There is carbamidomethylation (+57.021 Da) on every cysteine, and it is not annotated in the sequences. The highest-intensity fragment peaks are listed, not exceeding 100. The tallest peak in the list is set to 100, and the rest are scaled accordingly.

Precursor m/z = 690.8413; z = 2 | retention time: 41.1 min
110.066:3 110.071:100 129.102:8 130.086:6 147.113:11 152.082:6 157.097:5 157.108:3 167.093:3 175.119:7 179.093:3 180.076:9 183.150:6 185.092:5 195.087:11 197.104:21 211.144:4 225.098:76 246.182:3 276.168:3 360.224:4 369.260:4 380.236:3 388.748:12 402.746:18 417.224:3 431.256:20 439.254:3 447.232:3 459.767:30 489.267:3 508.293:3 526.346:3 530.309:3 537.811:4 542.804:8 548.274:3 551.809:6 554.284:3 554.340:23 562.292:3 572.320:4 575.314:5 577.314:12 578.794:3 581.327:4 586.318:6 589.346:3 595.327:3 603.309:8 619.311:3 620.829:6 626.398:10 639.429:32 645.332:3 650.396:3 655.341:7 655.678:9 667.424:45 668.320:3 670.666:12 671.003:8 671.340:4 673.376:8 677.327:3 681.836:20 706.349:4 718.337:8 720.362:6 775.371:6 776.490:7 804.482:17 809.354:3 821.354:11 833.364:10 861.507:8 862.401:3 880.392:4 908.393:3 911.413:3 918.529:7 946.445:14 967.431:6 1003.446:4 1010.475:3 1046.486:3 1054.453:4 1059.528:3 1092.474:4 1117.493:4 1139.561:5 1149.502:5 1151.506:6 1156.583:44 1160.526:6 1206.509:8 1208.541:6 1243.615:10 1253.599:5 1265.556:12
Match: HSPIIDDNENVK
Probability: 0.99
Close rivals: nothing close
Precursor error: -0.0 ppm
Matched intensity: 41%
Bonds covered: 11 of 11
From protein: Phosphoenolpyruvate synthase (GQ588_12125, A0A857DLT3)
Species: Dehalobacter restrictus
Observed mass: 1379.668 Da
Order not fixed by the main ion series: none
Assignments: 110.071 = Imm-H | 129.102 = y1-H2O | 130.086 = y1-NH3 | 147.113 = y1 | 197.104 = a2 | 225.098 = b2 | 246.182 = y2 | 360.224 = y3 | 417.224 = b4-H2O | 439.254 = internal PIID | 489.267 = y4 | 530.309 = b5-H2O | 554.284 = internal PIIDD | 578.794 = y10^2 | 603.309 = y5 | 645.332 = b6-H2O | 668.320 = internal PIIDDN | 681.836 = parent-H2O^2 | 718.337 = y6 | 833.364 = y7 | 946.445 = y8 | 1003.446 = b9-H2O | 1059.528 = y9 | 1117.493 = b10-H2O | 1139.561 = y10-NH3 | 1156.583 = y10 | 1243.615 = y11

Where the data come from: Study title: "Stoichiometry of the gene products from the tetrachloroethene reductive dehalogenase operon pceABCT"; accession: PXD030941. The analysed material came from Dehalobacter restrictus. Digestion was done with trypsin. Fragmentation was carried out by HCD, with Orbitrap Exploris 480 as the instrument.